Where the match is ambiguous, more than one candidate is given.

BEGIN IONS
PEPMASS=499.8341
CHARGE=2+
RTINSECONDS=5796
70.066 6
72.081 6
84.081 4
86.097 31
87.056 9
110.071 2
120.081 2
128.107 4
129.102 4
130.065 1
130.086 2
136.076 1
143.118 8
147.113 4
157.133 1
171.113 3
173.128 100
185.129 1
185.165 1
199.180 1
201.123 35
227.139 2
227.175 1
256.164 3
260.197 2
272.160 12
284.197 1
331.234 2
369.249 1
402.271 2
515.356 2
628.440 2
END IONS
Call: SLAVILAALK
Conf.: confident, 99%
Molecular formula: C47H87N11O12
Theoretical neutral mass: 997.6536 Da
Error: +0.1 ppm
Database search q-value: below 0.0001
Observed mass: 997.654 Da
Peaks accounted for: 72.081 -> V immonium; 84.081 -> K-17 immonium; 86.097 -> L/I immonium; 129.102 -> y1-18; 130.086 -> y1-17; 143.118 -> internal AV-28; 147.113 -> y1; 157.133 -> internal LA-28; 171.113 -> internal AV; 173.128 -> a2; 185.129 -> internal LA; 199.180 -> internal IL-28; 201.123 -> b2; 227.175 -> internal IL; 256.164 -> internal LAA; 260.197 -> y2; 272.160 -> b3; 284.197 -> internal LAV; 331.234 -> y3; 369.249 -> internal ILAA; 402.271 -> y4; 515.356 -> y5; 628.440 -> y6

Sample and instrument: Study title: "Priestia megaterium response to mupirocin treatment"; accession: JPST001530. The sample was taken from Priestia megaterium NBRC 15308 = ATCC 14581. Enzyme used for proteolysis: trypsin. MS/MS acquired on Q Exactive.